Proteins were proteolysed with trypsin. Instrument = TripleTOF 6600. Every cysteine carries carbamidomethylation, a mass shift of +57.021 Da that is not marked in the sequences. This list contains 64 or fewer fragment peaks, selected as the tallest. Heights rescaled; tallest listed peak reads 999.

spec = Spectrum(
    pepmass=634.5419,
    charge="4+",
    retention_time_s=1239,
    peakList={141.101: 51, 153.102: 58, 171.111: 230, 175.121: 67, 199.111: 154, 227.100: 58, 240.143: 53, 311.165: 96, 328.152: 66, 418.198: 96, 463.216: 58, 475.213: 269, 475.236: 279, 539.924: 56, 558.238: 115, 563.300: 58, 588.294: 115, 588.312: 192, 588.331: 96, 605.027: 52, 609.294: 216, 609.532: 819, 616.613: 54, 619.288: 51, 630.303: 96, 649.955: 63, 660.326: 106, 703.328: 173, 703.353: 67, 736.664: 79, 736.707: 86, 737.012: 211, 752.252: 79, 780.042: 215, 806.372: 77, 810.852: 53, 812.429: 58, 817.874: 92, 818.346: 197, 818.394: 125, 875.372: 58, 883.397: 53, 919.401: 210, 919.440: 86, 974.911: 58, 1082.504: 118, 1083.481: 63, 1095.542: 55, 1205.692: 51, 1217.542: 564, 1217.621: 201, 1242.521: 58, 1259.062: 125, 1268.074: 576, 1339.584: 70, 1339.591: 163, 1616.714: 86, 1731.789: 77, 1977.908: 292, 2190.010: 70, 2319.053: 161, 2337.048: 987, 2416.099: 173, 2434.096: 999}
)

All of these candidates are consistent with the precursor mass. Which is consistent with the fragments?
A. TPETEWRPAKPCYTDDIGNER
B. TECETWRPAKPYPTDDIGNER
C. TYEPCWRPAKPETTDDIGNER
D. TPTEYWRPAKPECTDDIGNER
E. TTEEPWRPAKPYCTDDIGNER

TPETEWRPAKPCYTDDIGNER, candidate A. Matched b and y ions stand at 16 for A, 9 for B, 8 for C, 10 for D and 12 for E.

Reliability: firm
Peaks accounted for:
171.111: a2
175.121: y1
199.111: b2
227.100: int. PE
328.152: b3
418.198: y3
558.238: b5
588.312: y5
649.955: b16 3+
703.328: y6
736.664: y18 3+
752.252: int. PCYTDD
883.397: b7-NH3
919.401: y8
1217.542: y20 2+
1242.521: y10
1268.074: precursor 2+
1339.584: y11
1977.908: y16
2190.010: y18-H2O
2319.053: y19-H2O
2337.048: y19
2416.099: y20-H2O
2434.096: y20